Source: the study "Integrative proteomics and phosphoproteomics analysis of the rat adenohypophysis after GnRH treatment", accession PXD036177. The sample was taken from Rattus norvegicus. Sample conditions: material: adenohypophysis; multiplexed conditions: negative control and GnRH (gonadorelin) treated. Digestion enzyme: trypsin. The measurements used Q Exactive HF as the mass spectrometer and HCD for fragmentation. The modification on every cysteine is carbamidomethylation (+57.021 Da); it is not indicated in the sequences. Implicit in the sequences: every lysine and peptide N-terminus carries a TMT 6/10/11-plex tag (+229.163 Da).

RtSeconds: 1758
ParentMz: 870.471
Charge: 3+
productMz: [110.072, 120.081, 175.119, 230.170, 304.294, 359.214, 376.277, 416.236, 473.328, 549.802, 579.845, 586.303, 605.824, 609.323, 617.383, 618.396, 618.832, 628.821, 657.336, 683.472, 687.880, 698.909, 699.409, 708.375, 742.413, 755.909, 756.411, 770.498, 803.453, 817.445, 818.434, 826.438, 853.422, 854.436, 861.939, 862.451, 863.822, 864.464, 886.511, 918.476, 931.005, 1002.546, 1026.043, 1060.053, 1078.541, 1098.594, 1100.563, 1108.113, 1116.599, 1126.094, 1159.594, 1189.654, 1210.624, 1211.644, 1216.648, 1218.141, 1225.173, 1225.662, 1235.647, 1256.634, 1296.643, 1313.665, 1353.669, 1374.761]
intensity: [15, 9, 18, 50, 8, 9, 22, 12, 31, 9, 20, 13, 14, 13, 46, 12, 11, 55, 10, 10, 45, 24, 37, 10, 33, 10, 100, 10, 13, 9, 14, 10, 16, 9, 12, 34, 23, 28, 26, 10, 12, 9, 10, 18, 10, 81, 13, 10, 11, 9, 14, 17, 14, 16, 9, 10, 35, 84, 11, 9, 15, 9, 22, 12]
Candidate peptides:
1. EAEKLESEHPDQAQAILSR	highly likely
Modified residues: only the fixed ones
Calculated mass: 2608.3862 Da
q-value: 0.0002
Species: Rattus norvegicus
Precursor neutral mass: 2608.391 Da
Order not shown by the fragments: A2-E6, S7-E8, P10-D11, Q12-S18
Fragment annotation:
- 756.411: b9 2+
- 1098.594: y10
- 230.170: tag ion
- 687.880: b8 2+
- 862.451: b11 2+
- 864.464: precursor-H2O 3+
- 886.511: y8
- 579.845: b6 2+
- 175.119: y1
- 110.072: imm. H
- 609.323: y11-H2O 2+
- 1374.761: b8
- 1235.647: y11
- 1218.141: b18 2+
- 359.214: b1
- 1126.094: y18 2+
- 549.802: y10 2+